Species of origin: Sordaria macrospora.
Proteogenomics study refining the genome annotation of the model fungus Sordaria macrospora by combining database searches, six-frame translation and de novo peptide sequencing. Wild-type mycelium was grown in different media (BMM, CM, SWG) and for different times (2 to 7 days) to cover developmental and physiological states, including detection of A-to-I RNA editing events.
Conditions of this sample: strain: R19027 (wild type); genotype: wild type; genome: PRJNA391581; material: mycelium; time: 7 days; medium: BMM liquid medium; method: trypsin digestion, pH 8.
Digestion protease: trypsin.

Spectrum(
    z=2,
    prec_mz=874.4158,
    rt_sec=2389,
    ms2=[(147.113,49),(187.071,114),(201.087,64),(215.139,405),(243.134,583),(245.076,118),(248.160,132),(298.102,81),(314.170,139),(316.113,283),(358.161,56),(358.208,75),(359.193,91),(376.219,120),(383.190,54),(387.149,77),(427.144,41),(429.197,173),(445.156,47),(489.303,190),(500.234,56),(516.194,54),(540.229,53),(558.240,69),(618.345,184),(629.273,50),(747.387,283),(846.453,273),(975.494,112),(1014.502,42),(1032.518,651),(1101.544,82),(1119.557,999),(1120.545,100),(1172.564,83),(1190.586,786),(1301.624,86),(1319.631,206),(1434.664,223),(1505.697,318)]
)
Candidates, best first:
  ELADEAESLAMETPNK, 70%
Fragment ions: 147.11 (y1), 187.07 (AD internal), 201.09 (EA internal), 215.14 (a2), 243.13 (b2), 245.08 (DE internal), 298.10 (ADE-H2O internal), 314.17 (b3), 316.11 (ADE internal), 358.21 (y3), 387.15 (ADEA internal), 429.20 (b4), 445.16 (DEAE internal), 540.23 (b5-H2O), 558.24 (b5), 629.27 (b6), 1101.54 (y10-H2O), 1119.56 (y10), 1172.56 (y11-H2O), 1190.59 (y11), 1301.62 (y12-H2O), 1319.63 (y12), 1434.66 (y13), 1505.70 (y14)